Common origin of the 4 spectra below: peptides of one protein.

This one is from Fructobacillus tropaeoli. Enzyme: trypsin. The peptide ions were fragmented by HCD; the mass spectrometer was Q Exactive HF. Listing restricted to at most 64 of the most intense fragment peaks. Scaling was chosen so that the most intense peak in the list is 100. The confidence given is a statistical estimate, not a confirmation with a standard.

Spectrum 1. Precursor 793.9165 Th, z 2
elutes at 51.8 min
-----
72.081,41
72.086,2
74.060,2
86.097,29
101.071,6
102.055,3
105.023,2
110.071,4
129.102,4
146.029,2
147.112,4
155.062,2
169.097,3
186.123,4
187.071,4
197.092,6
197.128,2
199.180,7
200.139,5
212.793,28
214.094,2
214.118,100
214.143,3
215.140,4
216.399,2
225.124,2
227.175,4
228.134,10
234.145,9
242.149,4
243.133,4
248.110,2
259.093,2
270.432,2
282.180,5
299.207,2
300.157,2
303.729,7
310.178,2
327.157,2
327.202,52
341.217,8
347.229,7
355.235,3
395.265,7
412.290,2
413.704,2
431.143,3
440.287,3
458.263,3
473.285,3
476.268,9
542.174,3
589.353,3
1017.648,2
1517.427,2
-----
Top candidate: VNLLQGDEEIELSK - 0.99
Marked peaks: Imm-V 72.081 | Imm-L/I 86.097 | Imm-Q 101.071 | Imm-E 102.055 | y1-H2O 129.102 | y1 147.112 | a2 186.123 | b2-NH3 197.092 | LL-CO internal 199.180 | NL-CO internal 200.139 | b2 214.118 | EI-CO internal 215.140 | EI-H2O internal 225.124 | LL internal 227.175 | NL internal 228.134 | y2 234.145 | LQ internal 242.149 | EI internal 243.133 | EE internal 259.093 | a3 299.207 | b3-NH3 310.178 | b3 327.202 | NLL internal 341.217 | y3 347.229 | LLQ internal 355.235 | a4 412.290 | GDEE internal 431.143 | b4 440.287 | y4-H2O 458.263 | y4 476.268 | y5 589.353

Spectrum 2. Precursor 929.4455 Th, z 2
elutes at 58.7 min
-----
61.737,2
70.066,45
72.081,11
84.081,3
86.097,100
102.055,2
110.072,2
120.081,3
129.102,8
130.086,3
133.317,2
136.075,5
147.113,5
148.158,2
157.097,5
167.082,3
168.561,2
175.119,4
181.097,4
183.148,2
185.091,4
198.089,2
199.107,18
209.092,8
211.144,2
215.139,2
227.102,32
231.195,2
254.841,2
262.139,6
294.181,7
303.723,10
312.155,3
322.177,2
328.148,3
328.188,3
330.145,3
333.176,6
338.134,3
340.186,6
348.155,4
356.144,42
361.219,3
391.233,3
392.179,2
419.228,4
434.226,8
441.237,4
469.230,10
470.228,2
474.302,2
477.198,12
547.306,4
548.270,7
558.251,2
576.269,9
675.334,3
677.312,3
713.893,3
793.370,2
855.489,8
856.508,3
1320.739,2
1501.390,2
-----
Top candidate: EPLPEEIGAEMDLTADK - 0.99
Marked peaks: Imm-P 70.066 | Imm-K-NH3 84.081 | Imm-L/I 86.097 | a1 102.055 | y1-H2O 129.102 | y1-NH3 130.086 | y1 147.113 | PL-CO internal 183.148 | a2 199.107 | b2-H2O 209.092 | PL internal 211.144 | LT internal 215.139 | b2 227.102 | y2 262.139 | b3-H2O 322.177 | y3 333.176 | PEE-H2O internal 338.134 | b3 340.186 | PEE internal 356.144 | b4-H2O 419.228 | y4 434.226 | LPEE internal 469.230 | y5 547.306 | b5-H2O 548.270 | b6-H2O 677.312 | y7 793.370
Likely interfering peptide: VDIPSYEVVPGQVISVR, charge 2, m/z 929.01; its peaks: y1 175.119 | b3 328.188 | y3 361.219 | y4 474.302 | b6 675.334

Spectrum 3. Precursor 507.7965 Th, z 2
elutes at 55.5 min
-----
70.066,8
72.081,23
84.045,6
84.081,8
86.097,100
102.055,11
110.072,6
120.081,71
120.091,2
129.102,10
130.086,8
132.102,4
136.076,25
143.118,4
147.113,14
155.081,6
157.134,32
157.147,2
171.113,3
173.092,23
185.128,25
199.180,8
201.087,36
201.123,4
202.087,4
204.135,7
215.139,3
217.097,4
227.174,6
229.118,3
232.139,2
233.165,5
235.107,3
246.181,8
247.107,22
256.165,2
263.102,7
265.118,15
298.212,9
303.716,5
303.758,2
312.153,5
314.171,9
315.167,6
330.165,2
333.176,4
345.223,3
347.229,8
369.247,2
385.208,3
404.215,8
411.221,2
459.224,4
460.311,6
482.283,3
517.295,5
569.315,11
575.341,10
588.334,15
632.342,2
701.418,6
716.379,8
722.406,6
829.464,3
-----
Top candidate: AELLALAEGK - 0.99
Marked peaks: Imm-E-H2O 84.045 | Imm-K-NH3 84.081 | Imm-L/I 86.097 | Imm-E 102.055 | y1-H2O 129.102 | y1-NH3 130.086 | y1 147.113 | a2 173.092 | b2 201.087 | y2 204.135 | ALA internal 256.165 | b3 314.171 | y3-H2O 315.167 | y3 333.176 | LALA internal 369.247 | ALAE internal 385.208 | y4 404.215 | y5 517.295 | y6 588.334 | y7 701.418
Likely interfering peptide: AILFSHLGR, charge 2, m/z 507.30; its peaks: b2 185.128 | y2 232.139 | b3 298.212 | y3 345.223 | y4 482.283 | y5 569.315 | y6 716.379 | y7 829.464

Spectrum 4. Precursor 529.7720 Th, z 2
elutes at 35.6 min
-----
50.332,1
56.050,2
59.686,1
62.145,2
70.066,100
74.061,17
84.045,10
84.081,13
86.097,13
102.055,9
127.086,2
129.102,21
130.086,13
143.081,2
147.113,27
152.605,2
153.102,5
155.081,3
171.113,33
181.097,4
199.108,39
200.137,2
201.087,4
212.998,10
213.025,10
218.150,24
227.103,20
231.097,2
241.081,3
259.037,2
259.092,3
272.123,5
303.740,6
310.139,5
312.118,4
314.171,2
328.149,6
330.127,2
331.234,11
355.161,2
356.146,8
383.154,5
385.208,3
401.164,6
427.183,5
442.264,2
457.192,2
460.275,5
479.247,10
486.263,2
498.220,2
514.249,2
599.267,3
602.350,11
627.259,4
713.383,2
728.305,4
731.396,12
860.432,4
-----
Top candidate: TPEEAAEIAK - 0.99
Marked peaks: Imm-P 70.066 | a1 74.061 | Imm-E-H2O 84.045 | Imm-K-NH3 84.081 | Imm-L/I 86.097 | Imm-E 102.055 | y1-H2O 129.102 | y1-NH3 130.086 | AA internal 143.081 | y1 147.113 | a2 171.113 | b2-H2O 181.097 | b2 199.108 | y2-H2O 200.137 | EA internal 201.087 | y2 218.150 | PE internal 227.103 | EE-CO internal 231.097 | EE-H2O internal 241.081 | EE internal 259.092 | EAA internal 272.123 | b3-H2O 310.139 | EEA-H2O internal 312.118 | AEI internal 314.171 | b3 328.149 | EEA internal 330.127 | y3 331.234 | PEE internal 356.146 | AAEI internal 385.208 | EEAA internal 401.164 | PEEA internal 427.183 | y4-H2O 442.264 | b4 457.192 | y4 460.275 | y9++ 479.247 | PEEAA internal 498.220 | b6 599.267 | y6 602.350 | PEEAAE internal 627.259 | y7-H2O 713.383 | b7 728.305 | y7 731.396 | y8 860.432

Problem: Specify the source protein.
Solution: RNA polymerase sigma factor SigA (sigA, A0A3F3GWJ7).

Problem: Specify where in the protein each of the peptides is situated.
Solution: AELLALAEGK (31-40), TPEEAAEIAK (41-50), VNLLQGDEEIELSK (168-181), EPLPEEIGAEMDLTADK (292-308).

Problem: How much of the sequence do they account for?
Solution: Residue count: 51 covered of 429 total (12%).